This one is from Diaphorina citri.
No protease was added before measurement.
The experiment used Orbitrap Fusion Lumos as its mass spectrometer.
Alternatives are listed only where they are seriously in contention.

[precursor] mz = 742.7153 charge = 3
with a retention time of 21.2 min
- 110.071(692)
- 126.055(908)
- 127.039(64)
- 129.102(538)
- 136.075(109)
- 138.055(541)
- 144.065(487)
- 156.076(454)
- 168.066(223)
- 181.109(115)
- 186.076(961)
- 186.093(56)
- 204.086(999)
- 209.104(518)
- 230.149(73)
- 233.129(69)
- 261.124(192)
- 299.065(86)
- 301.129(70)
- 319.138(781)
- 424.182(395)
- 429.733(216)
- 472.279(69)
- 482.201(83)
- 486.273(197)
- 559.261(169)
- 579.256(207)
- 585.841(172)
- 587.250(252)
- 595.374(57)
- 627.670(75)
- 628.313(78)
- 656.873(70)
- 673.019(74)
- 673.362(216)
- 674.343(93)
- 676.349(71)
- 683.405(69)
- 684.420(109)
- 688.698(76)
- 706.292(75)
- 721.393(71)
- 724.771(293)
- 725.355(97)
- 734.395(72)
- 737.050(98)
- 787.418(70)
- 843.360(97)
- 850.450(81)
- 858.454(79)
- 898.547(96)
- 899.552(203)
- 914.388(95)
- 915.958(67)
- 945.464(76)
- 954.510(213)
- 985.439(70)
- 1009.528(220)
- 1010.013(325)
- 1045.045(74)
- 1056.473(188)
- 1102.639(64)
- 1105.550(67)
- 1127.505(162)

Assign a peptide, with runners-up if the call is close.
HAKAEHLAIKAAAAHSYHHY
Estimated confidence: 99%
Lower-ranked matches: none close

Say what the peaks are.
[(319.138, "y2"), (110.071, "imm(H)"), (209.104, "b2"), (1009.528, "y18++"), (429.733, "b8++"), (954.510, "b18++"), (486.273, "b9++"), (1056.473, "y9"), (585.841, "b11++"), (1127.505, "y10"), (181.109, "a2"), (136.075, "imm(Y)"), (737.050, "prec-NH3+++"), (843.360, "y6"), (914.388, "y7"), (674.343, "b6"), (858.454, "b8"), (628.313, "y11++"), (945.464, "y17++"), (706.292, "y5"), (1045.045, "y19++"), (656.873, "b13++"), (787.418, "b7"), (985.439, "y8"), (301.129, "y2-H2O")]

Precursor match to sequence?
The theoretical m/z is 742.7154, which gives an error of -0.1 ppm.